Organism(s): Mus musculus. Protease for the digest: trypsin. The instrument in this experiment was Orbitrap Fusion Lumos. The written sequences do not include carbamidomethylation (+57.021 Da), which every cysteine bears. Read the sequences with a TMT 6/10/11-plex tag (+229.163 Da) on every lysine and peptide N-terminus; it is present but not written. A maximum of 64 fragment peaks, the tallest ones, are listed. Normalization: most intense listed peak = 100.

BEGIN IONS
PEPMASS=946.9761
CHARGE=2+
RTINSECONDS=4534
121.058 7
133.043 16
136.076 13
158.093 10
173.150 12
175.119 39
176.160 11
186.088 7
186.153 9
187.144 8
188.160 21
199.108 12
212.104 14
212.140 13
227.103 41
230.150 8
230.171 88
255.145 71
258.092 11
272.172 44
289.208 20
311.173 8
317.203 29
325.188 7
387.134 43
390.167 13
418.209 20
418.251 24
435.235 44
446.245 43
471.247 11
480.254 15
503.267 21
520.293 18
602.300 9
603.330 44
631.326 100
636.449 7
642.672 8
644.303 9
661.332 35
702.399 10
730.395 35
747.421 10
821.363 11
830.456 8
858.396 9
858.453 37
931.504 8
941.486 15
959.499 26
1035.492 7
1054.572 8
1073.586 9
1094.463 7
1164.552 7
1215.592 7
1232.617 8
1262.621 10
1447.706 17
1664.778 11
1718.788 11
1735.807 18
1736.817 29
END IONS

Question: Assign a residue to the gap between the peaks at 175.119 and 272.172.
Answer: Taking the difference yields 97.053, in agreement with proline (P), residue mass 97.053.

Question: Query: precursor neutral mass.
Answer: It is 1891.938 Da, since (m/z − 1.00728) × 2 gives that value.

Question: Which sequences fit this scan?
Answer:
- SEGQVQTLCPEYPR [99%]

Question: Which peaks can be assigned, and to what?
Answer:
C(cam) immonium 133.043
Y immonium 136.076
y(1)-17 158.093
y(1) 175.119
GQ internal 186.088
PE-28 internal 199.108
PE internal 227.103
cleaved tag 230.171
y(2)-17 255.145
CP internal 258.092
y(2) 272.172
a(1) 289.208
b(1) 317.203
CPE internal 387.134
PEY internal 390.167
y(3)-17 418.209
a(2) 418.251
y(3) 435.235
b(2) 446.245
b(3) 503.267
a(4) 603.330
b(4) 631.326
y(5)-17 644.303
y(5) 661.332
a(5) 702.399
b(5) 730.395
y(6) 821.363
a(6) 830.456
b(6) 858.453
a(7) 931.504
b(7)-18 941.486
b(7) 959.499
y(8) 1035.492
b(8)-18 1054.572
b(9)-17 1215.592
b(9) 1232.617
y(10) 1262.621
y(12) 1447.706